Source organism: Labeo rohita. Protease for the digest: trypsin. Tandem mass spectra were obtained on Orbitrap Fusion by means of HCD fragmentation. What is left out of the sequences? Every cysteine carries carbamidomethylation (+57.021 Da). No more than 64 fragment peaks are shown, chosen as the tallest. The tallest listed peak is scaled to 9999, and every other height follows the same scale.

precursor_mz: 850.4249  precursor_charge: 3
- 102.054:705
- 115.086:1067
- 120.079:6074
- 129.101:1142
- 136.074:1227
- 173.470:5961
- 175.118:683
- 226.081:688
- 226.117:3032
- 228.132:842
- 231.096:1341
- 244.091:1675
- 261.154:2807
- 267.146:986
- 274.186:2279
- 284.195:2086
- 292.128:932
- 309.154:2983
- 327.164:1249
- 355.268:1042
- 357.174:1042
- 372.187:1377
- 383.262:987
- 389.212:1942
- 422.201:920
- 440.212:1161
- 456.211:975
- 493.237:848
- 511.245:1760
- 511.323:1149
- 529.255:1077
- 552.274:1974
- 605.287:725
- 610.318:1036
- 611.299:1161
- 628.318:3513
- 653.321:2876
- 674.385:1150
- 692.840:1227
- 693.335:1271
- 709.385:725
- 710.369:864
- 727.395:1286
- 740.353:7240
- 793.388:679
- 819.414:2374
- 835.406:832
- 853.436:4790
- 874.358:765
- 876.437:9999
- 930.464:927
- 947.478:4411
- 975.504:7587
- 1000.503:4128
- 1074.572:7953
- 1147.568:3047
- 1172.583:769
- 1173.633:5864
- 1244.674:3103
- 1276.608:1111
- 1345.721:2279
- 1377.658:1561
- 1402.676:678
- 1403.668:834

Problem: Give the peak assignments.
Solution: 261.154 (y2), 389.212 (y3), 552.274 (y4), 653.321 (y5), 327.164 (y5++), 740.353 (y6), 853.436 (y7), 1000.503 (y8), 1147.568 (y9), 1276.608 (y10), 1377.658 (y11), 284.195 (b3), 383.262 (b4), 511.323 (b5), 674.385 (b6), 876.437 (b8), 947.478 (b9), 1172.583 (b11), 1402.676 (b13), 129.101 (y1-H2O), 372.187 (y3-NH3), 355.268 (a4), 226.117 (internal PQ), 228.132 (internal VQ), 231.096 (internal TE), 292.128 (internal QY), 102.054 (Imm-E), 120.079 (Imm-F), 136.074 (Imm-Y), 1403.668 (b13 isotope)

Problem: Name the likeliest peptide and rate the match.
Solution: {"IGLVQYSDAPQTEFFLSTYQNK": 0.99}